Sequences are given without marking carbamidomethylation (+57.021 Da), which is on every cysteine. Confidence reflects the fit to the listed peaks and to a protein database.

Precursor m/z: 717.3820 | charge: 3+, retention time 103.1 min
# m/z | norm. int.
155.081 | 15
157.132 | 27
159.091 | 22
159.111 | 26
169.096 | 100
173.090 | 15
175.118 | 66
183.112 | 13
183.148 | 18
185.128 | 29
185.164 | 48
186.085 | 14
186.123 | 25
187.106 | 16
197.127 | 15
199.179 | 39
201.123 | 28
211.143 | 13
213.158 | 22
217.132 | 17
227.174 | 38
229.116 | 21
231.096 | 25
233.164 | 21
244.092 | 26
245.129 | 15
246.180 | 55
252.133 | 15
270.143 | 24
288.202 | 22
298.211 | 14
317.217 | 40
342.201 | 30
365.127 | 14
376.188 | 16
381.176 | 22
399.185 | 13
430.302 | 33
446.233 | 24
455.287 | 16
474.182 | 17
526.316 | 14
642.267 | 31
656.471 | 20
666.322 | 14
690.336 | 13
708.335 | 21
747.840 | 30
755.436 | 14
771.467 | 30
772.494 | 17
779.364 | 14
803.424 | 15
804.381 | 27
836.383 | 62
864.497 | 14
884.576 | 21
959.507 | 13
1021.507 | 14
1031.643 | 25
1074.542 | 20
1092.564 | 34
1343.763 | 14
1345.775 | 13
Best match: PATEQDYGKEFLDLILAVK (confident, 99%)
Molecular formula: C99H156N22O31 | Calculated mass: 2149.1307 Da | Mass error: -3.0 ppm | Bond coverage: 11 of 18 | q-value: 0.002 | Protein's organism: Nitrospira moscoviensis | Precursor neutral mass: 2149.124 Da | Residues whose order the peaks leave open: P1-A2, Q5-D6, Y7-E10, L12-D13, V18-K19
Marked peaks: {"246.180": "y_2", "317.217": "y_3", "159.111": "y_3(2+)", "430.302": "y_4", "656.471": "y_6", "884.576": "y_8", "1031.643": "y_9", "169.096": "b_2", "270.143": "b_3", "399.185": "b_4", "642.267": "b_6", "747.840": "b_13(2+)", "804.381": "b_14(2+)", "252.133": "b_3-H2O", "381.176": "b_4-H2O", "298.211": "int(ILA)", "342.201": "int(LDL)", "455.287": "int(LDLI)", "474.182": "int(TEQD)"}

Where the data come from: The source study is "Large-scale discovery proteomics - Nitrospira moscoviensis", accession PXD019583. Organism: Nitrospira moscoviensis. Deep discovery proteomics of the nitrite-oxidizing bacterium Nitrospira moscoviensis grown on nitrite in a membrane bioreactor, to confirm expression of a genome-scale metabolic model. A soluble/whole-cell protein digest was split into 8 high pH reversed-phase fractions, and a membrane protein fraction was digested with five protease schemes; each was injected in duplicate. Conditions of this sample: run type: fraction series; strain: M-1; genome: NZ_CP011801.1; material: cells; medium: NOB mineral salts medium with nitrite; setting: membrane bioreactor, steady state; extract: soluble protein fraction, high pH reversed-phase fractionated; fraction: high pH fraction 8. Proteins were digested with trypsin. Source instrument: Q Exactive.